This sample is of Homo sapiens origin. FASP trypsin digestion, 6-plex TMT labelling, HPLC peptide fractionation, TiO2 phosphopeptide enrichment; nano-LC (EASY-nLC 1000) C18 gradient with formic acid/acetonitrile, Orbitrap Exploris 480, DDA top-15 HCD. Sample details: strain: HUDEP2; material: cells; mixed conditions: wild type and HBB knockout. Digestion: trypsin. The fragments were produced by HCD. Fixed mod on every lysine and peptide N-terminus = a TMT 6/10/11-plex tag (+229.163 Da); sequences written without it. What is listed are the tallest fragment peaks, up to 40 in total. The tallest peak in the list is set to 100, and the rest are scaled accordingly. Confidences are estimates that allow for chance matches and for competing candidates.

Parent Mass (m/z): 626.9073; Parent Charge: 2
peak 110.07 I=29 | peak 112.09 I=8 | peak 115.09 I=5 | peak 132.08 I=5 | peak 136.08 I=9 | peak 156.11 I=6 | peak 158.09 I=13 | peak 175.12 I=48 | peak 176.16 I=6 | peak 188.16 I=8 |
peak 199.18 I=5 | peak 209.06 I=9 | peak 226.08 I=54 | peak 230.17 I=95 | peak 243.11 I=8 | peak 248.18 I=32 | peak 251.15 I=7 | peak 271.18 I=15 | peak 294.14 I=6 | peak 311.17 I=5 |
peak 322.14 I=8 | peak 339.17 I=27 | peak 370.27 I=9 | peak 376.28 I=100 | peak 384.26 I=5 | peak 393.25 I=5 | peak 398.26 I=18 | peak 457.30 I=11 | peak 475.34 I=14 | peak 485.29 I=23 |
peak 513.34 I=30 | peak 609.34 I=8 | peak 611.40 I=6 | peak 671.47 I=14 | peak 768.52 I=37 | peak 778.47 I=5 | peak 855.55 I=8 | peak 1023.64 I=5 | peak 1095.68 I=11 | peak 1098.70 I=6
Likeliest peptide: PASPPVVK [99%]
Molecular formula: C53[13C]8H103N11[15N]2O14
Calculated monoisotopic mass: 1251.7957 Da
Precursor mass error: +3.5 ppm
Backbone bonds with an ion: 5 of 7
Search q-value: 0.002
Protein: Sphingosine-1-phosphate phosphatase 1 (SGPP1, Q9BX95)
Organism: Homo sapiens
Labelled peaks:
peak 110.07 I=29 (unknown) | peak 112.09 I=8 (unknown) | peak 115.09 I=5 (unknown) | peak 132.08 I=5 (unknown) | peak 136.08 I=9 (unknown) | peak 156.11 I=6 (unknown) | peak 158.09 I=13 (unknown) | peak 175.12 I=48 (unknown) | peak 176.16 I=6 (unknown) | peak 188.16 I=8 (unknown) |
peak 199.18 I=5 (unknown) | peak 209.06 I=9 (unknown) | peak 226.08 I=54 (unknown) | peak 230.17 I=95 (cleaved tag) | peak 243.11 I=8 (unknown) | peak 248.18 I=32 (unknown) | peak 251.15 I=7 (unknown) | peak 271.18 I=15 (unknown) | peak 294.14 I=6 (unknown) | peak 311.17 I=5 (unknown) |
peak 322.14 I=8 (unknown) | peak 339.17 I=27 (unknown) | peak 370.27 I=9 (a2) | peak 376.28 I=100 (y1) | peak 384.26 I=5 (unknown) | peak 393.25 I=5 (int. PPVV) | peak 398.26 I=18 (b2) | peak 457.30 I=11 (a3) | peak 475.34 I=14 (y2) | peak 485.29 I=23 (b3) |
peak 513.34 I=30 (unknown) | peak 609.34 I=8 (unknown) | peak 611.40 I=6 (unknown) | peak 671.47 I=14 (y4) | peak 768.52 I=37 (y5) | peak 778.47 I=5 (b6) | peak 855.55 I=8 (y6) | peak 1023.64 I=5 (unknown) | peak 1095.68 I=11 (unknown) | peak 1098.70 I=6 (unknown)